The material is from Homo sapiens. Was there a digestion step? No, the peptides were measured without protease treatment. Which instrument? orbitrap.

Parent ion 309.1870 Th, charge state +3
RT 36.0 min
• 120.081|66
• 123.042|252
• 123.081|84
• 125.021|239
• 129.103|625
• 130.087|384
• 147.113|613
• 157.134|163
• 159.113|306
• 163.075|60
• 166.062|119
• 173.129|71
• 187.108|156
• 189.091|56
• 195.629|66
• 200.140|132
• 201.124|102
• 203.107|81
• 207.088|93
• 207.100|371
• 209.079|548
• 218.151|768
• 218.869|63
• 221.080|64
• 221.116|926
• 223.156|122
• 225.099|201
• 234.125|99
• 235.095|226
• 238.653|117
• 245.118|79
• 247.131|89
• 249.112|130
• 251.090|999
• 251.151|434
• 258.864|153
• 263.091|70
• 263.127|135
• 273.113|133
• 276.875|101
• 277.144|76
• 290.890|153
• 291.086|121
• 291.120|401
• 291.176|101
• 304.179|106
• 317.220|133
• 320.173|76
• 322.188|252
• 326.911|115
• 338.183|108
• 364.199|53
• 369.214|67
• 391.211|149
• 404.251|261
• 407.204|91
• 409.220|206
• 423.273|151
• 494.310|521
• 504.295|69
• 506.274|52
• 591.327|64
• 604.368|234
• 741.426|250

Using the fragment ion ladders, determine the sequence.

Precursor record: m/z 309.1870 | charge 3+ | neutral mass 924.539 Da.

y series | from C-terminus | start H2O + H+ (19.018):
y1 147.113: +128.095 = K
y2 218.151: +71.038 = A
y3 317.220: +99.069 = V
y4 404.251: +87.031 = S
y6 604.368: +200.117 = a mass that would fit L/I + S, or T + V
y7 741.426: +137.058 = H
From the last y ion to the intact peptide (MH+): 184.12 = a mass that would fit A + L/I

b ions, from the N-terminus, starting at a proton (1.007):
b 322.188: +321.181 = a stretch of undetermined residues
b 409.220: +87.032 = S

From b 409.220, y 404.251 and the neutral mass: 113.08 = L/I

That gives (184.12 Da)HSLSVAK; these steps do not settle the rest. Leu and Ile weigh the same, so both are written L.

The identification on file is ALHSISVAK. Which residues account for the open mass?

184.12: AL, 184.121 by calculation
Its calculated mass is 924.539 Da, and the precursor gives 924.539.

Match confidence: 0.99
Fragment ions: 147.113 [y_1] | 218.151 [y_2] | 317.220 [y_3] | 159.113 [y_3²⁺] | 404.251 [y_4] | 604.368 [y_6] | 741.426 [y_7] | 322.188 [b_3] | 409.220 [b_4] | 129.103 [y_1-H2O] | 130.087 [y_1-NH3] | 200.140 [y_2-H2O] | 201.124 [y_2-NH3] | 304.179 [b_3-H2O] | 391.211 [b_4-H2O] | 504.295 [b_5-H2O] | 591.327 [b_6-H2O] | 157.134 [a_2] | 320.173 [LHS-H2O internal] | 338.183 [LHS internal]